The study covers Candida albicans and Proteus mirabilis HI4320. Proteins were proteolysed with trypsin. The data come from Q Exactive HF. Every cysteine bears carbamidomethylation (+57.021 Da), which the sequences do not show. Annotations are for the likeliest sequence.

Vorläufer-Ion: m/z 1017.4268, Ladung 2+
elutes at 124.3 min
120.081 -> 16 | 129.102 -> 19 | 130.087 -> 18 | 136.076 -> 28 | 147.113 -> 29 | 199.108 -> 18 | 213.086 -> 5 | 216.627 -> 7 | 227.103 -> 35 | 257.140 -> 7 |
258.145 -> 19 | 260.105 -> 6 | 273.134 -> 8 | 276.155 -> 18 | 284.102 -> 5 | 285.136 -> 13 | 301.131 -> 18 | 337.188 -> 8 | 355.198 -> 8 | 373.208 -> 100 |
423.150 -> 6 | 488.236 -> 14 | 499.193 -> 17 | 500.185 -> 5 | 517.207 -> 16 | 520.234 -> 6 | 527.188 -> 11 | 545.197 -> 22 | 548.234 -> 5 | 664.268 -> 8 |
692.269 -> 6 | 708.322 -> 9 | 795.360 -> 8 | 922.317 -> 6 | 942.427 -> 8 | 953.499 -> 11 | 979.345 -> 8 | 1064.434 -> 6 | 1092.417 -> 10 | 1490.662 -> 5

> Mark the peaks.
Imm-F = 120.081; y(1)-H2O = 129.102; y(1)-NH3 = 130.087; Imm-Y = 136.076; y(1) = 147.113; internal PE-CO = 199.108; internal DP = 213.086; internal PE = 227.103; internal HF-CO = 257.140; y(2)-H2O = 258.145; internal YH-CO = 273.134; y(2) = 276.155; internal HF = 285.136; internal YH = 301.131; y(3)-H2O = 355.198; y(3) = 373.208; internal SGYD = 423.150; y(4) = 488.236; a(4) = 517.207; b(4)-H2O = 527.188; b(4) = 545.197; b(5) = 692.269; y(6) = 708.322; y(7) = 795.360; b(7) = 922.317; y(8) = 942.427; b(8) = 979.345; a(9) = 1064.434; b(9) = 1092.417

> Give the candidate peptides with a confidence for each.
EDYHFDDGLFSGYDPEK [99%]

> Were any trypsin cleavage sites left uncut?
The peptide contains none.